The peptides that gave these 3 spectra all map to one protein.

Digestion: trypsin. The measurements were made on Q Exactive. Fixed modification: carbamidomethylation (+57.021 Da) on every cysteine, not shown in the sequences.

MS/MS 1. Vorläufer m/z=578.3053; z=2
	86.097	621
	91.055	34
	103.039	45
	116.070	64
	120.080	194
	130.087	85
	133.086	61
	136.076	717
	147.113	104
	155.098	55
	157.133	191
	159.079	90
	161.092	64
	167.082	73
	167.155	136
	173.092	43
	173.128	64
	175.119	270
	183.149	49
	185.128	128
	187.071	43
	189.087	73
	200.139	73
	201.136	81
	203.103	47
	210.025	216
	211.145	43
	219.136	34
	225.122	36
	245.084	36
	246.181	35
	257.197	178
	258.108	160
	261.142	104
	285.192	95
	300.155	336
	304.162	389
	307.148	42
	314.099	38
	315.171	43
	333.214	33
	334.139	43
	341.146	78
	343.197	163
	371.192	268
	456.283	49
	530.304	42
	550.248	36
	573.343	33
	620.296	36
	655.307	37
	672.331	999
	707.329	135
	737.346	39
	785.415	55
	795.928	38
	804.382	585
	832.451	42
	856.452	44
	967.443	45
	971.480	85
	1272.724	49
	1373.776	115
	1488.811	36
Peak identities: y1 +R at 175.119, y2 +E at 304.162, y6 at 672.331, y7 +I at 785.415, y8 +A at 856.452, y9 +D at 971.480, b2 +IA at 185.128, b3 +D at 300.155, b4 +A at 371.192, y6-NH3 at 655.307, a2 at 157.133, a4 at 343.197, int(IP-CO) at 183.149, int(AD) at 187.071, int(IP) at 211.145, int(ADA) at 258.108, imm L/I at 86.097
Possible peptides:
  IADAIPGVDER - 0.99
Probable co-eluting peptide: TSYPSCWVR (2+, m/z 578.27): b2 at 189.087, y4 at 620.296, y5 at 707.329, y6 at 804.382, y7 at 967.443

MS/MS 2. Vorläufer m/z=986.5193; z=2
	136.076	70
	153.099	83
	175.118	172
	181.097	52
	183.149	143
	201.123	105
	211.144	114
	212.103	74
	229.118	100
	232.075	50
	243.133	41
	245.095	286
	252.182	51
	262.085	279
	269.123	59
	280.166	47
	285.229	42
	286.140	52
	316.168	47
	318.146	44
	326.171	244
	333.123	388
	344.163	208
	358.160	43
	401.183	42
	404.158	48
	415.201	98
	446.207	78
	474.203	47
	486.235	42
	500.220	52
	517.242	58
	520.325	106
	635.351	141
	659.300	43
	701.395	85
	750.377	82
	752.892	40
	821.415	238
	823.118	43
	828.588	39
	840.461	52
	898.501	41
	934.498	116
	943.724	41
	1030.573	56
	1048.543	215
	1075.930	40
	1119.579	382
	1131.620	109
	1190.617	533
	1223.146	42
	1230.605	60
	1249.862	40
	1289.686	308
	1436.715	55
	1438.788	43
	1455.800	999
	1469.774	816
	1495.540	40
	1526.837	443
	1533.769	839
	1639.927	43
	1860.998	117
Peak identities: y1 +R at 175.118, y4 +VVF at 520.325, y5 +D at 635.351, y6 +D at 750.377, y7 +A at 821.415, y8 +L at 934.498, y9 +N at 1048.543, y10 +A at 1119.579, y11 +A at 1190.617, y12 +V at 1289.686, y13 +M(+15.99) at 1436.715, y14 +P at 1533.769, b2 +DL at 229.118, b3 +P at 326.171, y14-CH4SO at 1469.774, a2 at 201.123, int(M(+15.99)VA) at 318.146, int(PM(+15.99)V) at 344.163, int(PM(+15.99)VA) at 415.201, int(PM(+15.99)VAA) at 486.235
Possible peptides:
  DLPLPM(+15.99)VAANLADDVVFR - 0.99

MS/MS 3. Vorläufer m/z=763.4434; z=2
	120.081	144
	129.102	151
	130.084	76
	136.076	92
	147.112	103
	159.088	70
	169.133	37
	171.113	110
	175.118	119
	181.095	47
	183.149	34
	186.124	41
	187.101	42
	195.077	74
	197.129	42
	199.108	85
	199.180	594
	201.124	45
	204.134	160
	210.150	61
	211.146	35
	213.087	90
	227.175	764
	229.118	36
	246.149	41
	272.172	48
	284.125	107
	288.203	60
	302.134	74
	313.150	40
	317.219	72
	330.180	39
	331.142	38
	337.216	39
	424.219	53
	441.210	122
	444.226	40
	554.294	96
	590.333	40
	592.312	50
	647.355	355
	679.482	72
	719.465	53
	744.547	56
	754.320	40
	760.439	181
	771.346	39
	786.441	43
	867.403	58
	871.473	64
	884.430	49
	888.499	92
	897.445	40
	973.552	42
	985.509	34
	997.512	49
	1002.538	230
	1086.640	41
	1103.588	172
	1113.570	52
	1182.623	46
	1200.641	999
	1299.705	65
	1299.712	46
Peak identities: y1 +K at 147.112, y2 +G at 204.134, y3 +L at 317.219, y5 +CL at 590.333, y6 +G at 647.355, y7 +I at 760.439, y8 +Q at 888.499, y9 +N at 1002.538, y10 +T at 1103.588, y11 +P at 1200.641, y12 +V at 1299.712, b2 +LL at 227.175, y1-H2O at 129.102, y1-NH3 at 130.084, y2-H2O at 186.124, y8-NH3 at 871.473, y9-NH3 at 985.509, y11-H2O at 1182.623, y11-NH3^2+ at 592.312, a2 at 199.180, int(VP-CO) at 169.133, int(IG) at 171.113, int(VP) at 197.129, int(PT) at 199.108, int(PTN) at 313.150, int(IGC) at 331.142, int(PTNQ) at 441.210, int(IGCL) at 444.226, int(PTNQI) at 554.294
Possible peptides:
  LLVPTNQIGCLLGK - 0.99

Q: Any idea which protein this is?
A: K Homology domain-containing protein (LOC112291860, A0A2K1JHN7, Physcomitrium patens).

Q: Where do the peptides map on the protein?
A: DLPLPMVAANLADDVVFR (47-64), IADAIPGVDER (96-106), LLVPTNQIGCLLGK (444-457).

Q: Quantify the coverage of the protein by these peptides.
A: 6% of the protein: 43 of 722 residues.